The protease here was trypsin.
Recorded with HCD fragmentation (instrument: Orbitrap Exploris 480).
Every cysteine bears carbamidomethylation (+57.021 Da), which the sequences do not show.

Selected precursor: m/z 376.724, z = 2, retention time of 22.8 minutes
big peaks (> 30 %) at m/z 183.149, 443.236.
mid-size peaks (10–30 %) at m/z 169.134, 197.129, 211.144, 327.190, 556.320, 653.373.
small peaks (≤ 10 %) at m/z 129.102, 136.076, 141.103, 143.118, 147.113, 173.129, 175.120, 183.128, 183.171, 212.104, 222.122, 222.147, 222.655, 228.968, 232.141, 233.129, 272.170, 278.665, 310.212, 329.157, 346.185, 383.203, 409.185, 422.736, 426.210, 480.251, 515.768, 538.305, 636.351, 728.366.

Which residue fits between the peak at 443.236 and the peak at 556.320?
The step is 113.084; leucine or isoleucine (L/I) has residue mass 113.084 and matches it.

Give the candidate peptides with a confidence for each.
VPLPNGR
Match confidence: 99%
Other contenders: none found

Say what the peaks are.
169.134 -> a2, 175.120 -> y1, 183.149 -> internal-PL-CO, 197.129 -> b2, 211.144 -> internal-PL, 212.104 -> internal-PN, 222.122 -> y4++, 232.141 -> y2, 278.665 -> y5++, 310.212 -> b3, 327.190 -> y6++, 329.157 -> y3-NH3, 346.185 -> y3, 426.210 -> y4-NH3, 443.236 -> y4, 556.320 -> y5, 636.351 -> y6-NH3, 653.373 -> y6

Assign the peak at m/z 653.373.
Peak at m/z 653.373, assigned y6: the last 6 residues (PLPNGR), charge 1+.

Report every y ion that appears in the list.
y1, y2, y3, y4, y5 and y6.

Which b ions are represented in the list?
b2 and b3.

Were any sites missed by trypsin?
No site was missed.